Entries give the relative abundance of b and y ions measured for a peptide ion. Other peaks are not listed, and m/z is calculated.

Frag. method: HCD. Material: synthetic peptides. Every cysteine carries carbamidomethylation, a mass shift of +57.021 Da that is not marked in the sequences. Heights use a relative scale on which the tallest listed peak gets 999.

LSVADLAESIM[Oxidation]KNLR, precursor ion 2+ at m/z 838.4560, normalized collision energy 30
- 175.12 197 (y1)
- 201.12 222 (b2)
- 288.20 94 (y2)
- 300.19 222 (b3)
- 371.23 155 (b4)
- 402.25 234 (y3)
- 439.25 17 (y7^2)
- 486.26 506 (b5)
- 503.77 36 (y8^2)
- 530.34 202 (y4)
- 539.29 282 (y9^2)
- 595.83 457 (y10^2)
- 599.34 150 (b6)
- 653.35 308 (y11^2)
- 670.38 114 (b7)
- 677.38 264 (y5)
- 688.86 723 (y12^2)
- 738.40 610 (y13^2)
- 781.91 421 (y14^2)
- 790.46 246 (y6)
- 799.42 103 (b8)
- 877.49 672 (y7)
- 886.45 47 (b9)
- 999.54 15 (b10)
- 1006.53 784 (y8)
- 1077.57 999 (y9)
- 1146.57 19 (b11)
- 1190.66 322 (y10)
- 1274.67 16 (b12)
- 1305.68 407 (y11)
- 1376.72 248 (y12)
- 1388.71 26 (b13)
- 1475.79 36 (y13)
- 1501.79 45 (b14)

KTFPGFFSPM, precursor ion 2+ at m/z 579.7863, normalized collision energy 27
- 150.06 13 (y1)
- 230.15 14 (b2)
- 247.11 999 (y2)
- 334.14 136 (y3)
- 339.68 3 (b6^2)
- 377.22 84 (b3)
- 413.22 10 (b7^2)
- 456.73 18 (b8^2)
- 474.27 6 (b4)
- 481.21 8 (y4)
- 505.26 15 (b9^2)
- 531.29 12 (b5)
- 678.36 72 (b6)
- 685.30 3 (y6)
- 782.35 141 (y7)
- 825.43 114 (b7)
- 912.46 497 (b8)
- 929.42 13 (y8)

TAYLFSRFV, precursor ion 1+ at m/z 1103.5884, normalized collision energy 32
- 173.09 72 (b2)
- 265.15 87 (y2)
- 336.16 999 (b3)
- 421.26 237 (y3)
- 449.24 444 (b4)
- 508.29 129 (y4)
- 596.31 144 (b5)
- 655.36 133 (y5)
- 768.44 73 (y6)
- 839.44 604 (b7)
- 986.51 161 (b8)
- 1002.54 110 (y8)

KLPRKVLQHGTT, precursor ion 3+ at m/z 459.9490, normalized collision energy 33
- 120.07 255 (y1)
- 221.11 115 (y2)
- 242.19 83 (b2)
- 248.17 10 (b4^2)
- 278.13 18 (y3)
- 312.22 7 (b5^2)
- 361.76 16 (b6^2)
- 415.19 154 (y4)
- 418.30 17 (b7^2)
- 482.33 21 (b8^2)
- 543.25 15 (y5)
- 550.86 124 (b9^2)
- 568.83 999 (y10^2)
- 579.37 96 (b10^2)
- 623.44 12 (b5)
- 625.37 288 (y11^2)
- 629.89 40 (b11^2)
- 656.34 30 (y6)
- 755.40 6 (y7)
- 883.50 13 (y8)
- 963.65 14 (b8)

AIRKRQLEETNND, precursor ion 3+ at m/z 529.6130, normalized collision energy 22
- 134.04 208 (y1)
- 248.09 214 (y2)
- 362.13 18 (y3)
- 377.25 5 (b6^2)
- 433.79 25 (b7^2)
- 498.31 62 (b8^2)
- 562.83 120 (b9^2)
- 613.35 168 (b10^2)
- 670.38 999 (b11^2)
- 727.40 599 (b12^2)

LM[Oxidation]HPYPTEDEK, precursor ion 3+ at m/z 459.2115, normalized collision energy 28
- 147.11 382 (y1)
- 261.13 213 (b2)
- 276.16 358 (y2)
- 359.67 574 (y6^2)
- 398.19 412 (b3)
- 558.25 212 (y9^2)
- 621.27 276 (y5)
- 631.77 192 (y10^2)
- 658.30 386 (b5)
- 718.33 999 (y6)

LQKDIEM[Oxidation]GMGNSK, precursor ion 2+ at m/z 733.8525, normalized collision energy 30
- 147.11 507 (y1)
- 234.14 103 (y2)
- 242.15 569 (b2)
- 405.21 145 (y4)
- 485.27 173 (b4)
- 593.27 186 (y6)
- 598.36 107 (b5)
- 613.28 999 (y11^2)
- 660.80 106 (b12^2)
- 677.31 265 (y12^2)
- 740.31 155 (y7)
- 869.35 377 (y8)
- 982.43 211 (y9)
- 1097.46 704 (y10)
- 1225.56 556 (y11)

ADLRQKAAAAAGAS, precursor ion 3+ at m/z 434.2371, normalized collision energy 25
- 106.05 999 (y1)
- 177.09 138 (y2)
- 187.07 45 (b2)
- 234.11 17 (y3)
- 300.16 14 (b3)
- 305.15 8 (y4)
- 356.71 19 (b6^2)
- 392.23 93 (b7^2)
- 423.23 9 (y10^2)
- 427.75 88 (b8^2)
- 456.26 158 (b4)
- 463.26 129 (b9^2)
- 498.78 333 (b10^2)
- 534.30 192 (b11^2)
- 562.81 984 (b12^2)
- 598.33 329 (b13^2)
- 615.33 16 (y13^2)
- 712.41 52 (b6)
- 783.45 50 (b7)
- 854.48 62 (b8)
- 925.52 39 (b9)
- 996.56 12 (b10)

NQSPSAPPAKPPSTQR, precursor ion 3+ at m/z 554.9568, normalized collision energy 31
- 175.12 54 (y1)
- 243.11 437 (b2)
- 330.14 154 (b3)
- 343.19 222 (y6^2)
- 491.28 59 (y9^2)
- 514.23 25 (b5)
- 539.80 999 (y10^2)
- 575.32 106 (y11^2)
- 588.31 73 (y5)
- 618.84 81 (y12^2)
- 667.36 921 (y13^2)
- 682.32 30 (b7)
- 685.36 350 (y6)
- 710.88 708 (y14^2)
- 813.46 27 (y7)
- 981.55 84 (y9)
- 1078.60 112 (y10)

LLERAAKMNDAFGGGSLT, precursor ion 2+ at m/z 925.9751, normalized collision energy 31
- 120.07 77 (y1)
- 227.18 159 (b2)
- 233.15 160 (y2)
- 491.25 351 (y6)
- 512.32 318 (b4)
- 571.80 98 (b10^2)
- 583.36 138 (b5)
- 607.32 129 (b11^2)
- 638.31 273 (y7)
- 654.39 999 (b6)
- 680.86 217 (b12^2)
- 709.35 400 (y8)
- 709.37 400 (b13^2)
- 737.88 186 (b14^2)
- 748.37 149 (y15^2)
- 766.39 333 (b15^2)
- 782.49 668 (b7)
- 809.90 918 (b16^2)
- 866.45 648 (b17^2)
- 913.53 361 (b8)
- 1027.57 309 (b9)
- 1142.60 860 (b10)
- 1197.56 107 (y12)
- 1213.64 517 (b11)
- 1360.70 705 (b12)
- 1417.73 198 (b13)

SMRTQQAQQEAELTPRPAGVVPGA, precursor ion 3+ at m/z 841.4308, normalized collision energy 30
- 147.08 12 (y2)
- 244.13 999 (y3)
- 343.20 31 (y4)
- 375.18 11 (b3)
- 466.22 8 (b8^2)
- 476.23 8 (b4)
- 530.25 11 (b9^2)
- 594.77 13 (b10^2)
- 604.29 8 (b5)
- 630.29 6 (b11^2)
- 694.81 7 (b12^2)
- 732.35 21 (b6)
- 801.88 6 (b14^2)
- 803.38 21 (b7)
- 920.53 61 (y10)
- 928.46 29 (b16^2)
- 931.44 30 (b8)
- 1012.50 6 (b18^2)
- 1021.58 32 (y11)
- 1041.01 40 (b19^2)
- 1059.50 15 (b9)
- 1074.56 8 (y21^2)
- 1090.55 259 (b20^2)
- 1134.66 13 (y12)
- 1140.08 550 (b21^2)
- 1188.54 21 (b10)
- 1259.58 6 (b11)
- 1263.71 11 (y13)
- 1334.74 8 (y14)
- 1388.62 25 (b12)
- 1463.79 5 (y15)
- 1501.71 7 (b13)
- 1602.75 11 (b14)

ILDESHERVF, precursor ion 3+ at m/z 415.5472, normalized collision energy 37
- 166.09 641 (y1)
- 227.18 45 (b2)
- 265.15 61 (y2)
- 344.18 577 (y5^2)
- 387.70 391 (y6^2)
- 421.26 436 (y3)
- 452.22 88 (y7^2)
- 509.73 264 (y8^2)
- 550.30 999 (y4)
- 566.28 58 (y9^2)
- 687.36 617 (y5)
- 774.39 819 (y6)
- 903.43 389 (y7)
- 1018.46 385 (y8)

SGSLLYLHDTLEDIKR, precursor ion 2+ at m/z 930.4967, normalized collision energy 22
- 175.12 499 (y1)
- 345.18 161 (b4)
- 416.30 424 (y3)
- 458.26 256 (b5)
- 531.32 149 (y4)
- 563.80 100 (y9^2)
- 620.34 107 (y10^2)
- 621.32 362 (b6)
- 660.37 116 (y5)
- 701.87 398 (y11^2)
- 734.41 343 (b7)
- 758.41 297 (y12^2)
- 773.45 61 (y6)
- 814.95 115 (y13^2)
- 858.47 195 (y14^2)
- 871.47 384 (b8)
- 874.50 445 (y7)
- 986.49 441 (b9)
- 989.53 565 (y8)
- 1087.54 63 (b10)
- 1126.59 999 (y9)
- 1239.67 646 (y10)
- 1329.67 195 (b12)
- 1402.73 508 (y11)
- 1515.82 113 (y12)
- 1557.78 76 (b14)
- 1685.87 316 (b15)

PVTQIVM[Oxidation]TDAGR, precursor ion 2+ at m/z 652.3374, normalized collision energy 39
- 175.12 655 (y1)
- 197.13 933 (b2)
- 232.14 111 (y2)
- 298.18 291 (b3)
- 303.18 999 (y3)
- 418.20 168 (y4)
- 426.23 286 (b4)
- 519.25 283 (y5)
- 539.32 59 (b5)
- 666.29 177 (y6)
- 765.36 280 (y7)
- 878.44 143 (y8)
- 1006.50 88 (y9)
- 1107.55 129 (y10)